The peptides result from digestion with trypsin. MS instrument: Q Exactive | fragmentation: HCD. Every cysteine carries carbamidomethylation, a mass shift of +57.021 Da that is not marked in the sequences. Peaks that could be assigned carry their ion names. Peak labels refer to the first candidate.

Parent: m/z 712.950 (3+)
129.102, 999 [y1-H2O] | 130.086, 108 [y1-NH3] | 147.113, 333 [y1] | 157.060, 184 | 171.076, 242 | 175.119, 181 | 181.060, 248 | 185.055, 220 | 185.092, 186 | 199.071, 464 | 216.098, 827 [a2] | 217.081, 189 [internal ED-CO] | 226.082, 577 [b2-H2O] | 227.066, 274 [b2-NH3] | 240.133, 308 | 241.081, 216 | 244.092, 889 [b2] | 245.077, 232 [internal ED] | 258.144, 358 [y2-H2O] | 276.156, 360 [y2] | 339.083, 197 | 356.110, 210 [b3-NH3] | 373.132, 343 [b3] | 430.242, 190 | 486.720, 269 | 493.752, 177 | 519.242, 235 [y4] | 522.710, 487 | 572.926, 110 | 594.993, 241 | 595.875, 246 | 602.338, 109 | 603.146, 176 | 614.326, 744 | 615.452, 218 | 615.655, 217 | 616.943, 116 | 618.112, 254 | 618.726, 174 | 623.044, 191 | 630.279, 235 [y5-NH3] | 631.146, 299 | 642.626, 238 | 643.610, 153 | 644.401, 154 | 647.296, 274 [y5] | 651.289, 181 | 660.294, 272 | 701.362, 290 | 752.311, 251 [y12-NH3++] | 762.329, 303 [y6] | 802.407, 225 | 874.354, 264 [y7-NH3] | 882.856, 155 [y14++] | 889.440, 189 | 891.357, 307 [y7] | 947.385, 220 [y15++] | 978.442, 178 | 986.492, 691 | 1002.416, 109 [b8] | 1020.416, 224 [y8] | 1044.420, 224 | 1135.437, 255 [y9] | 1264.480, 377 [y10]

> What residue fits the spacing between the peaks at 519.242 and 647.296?
With a residue mass of 128.059, glutamine (Q) matches the gap of 128.054.

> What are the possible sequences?
NEEEDQKEDEEDQNEEK
Estimated confidence: near certain
Alternative assignments: none

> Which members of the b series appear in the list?
b2, b3 and b8.

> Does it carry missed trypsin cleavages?
1 in total, after K7.

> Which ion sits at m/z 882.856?
The peak at m/z 882.856 is assigned to y14++, which represents the last 14 residues (EDQKEDEEDQNEEK), charge 2+.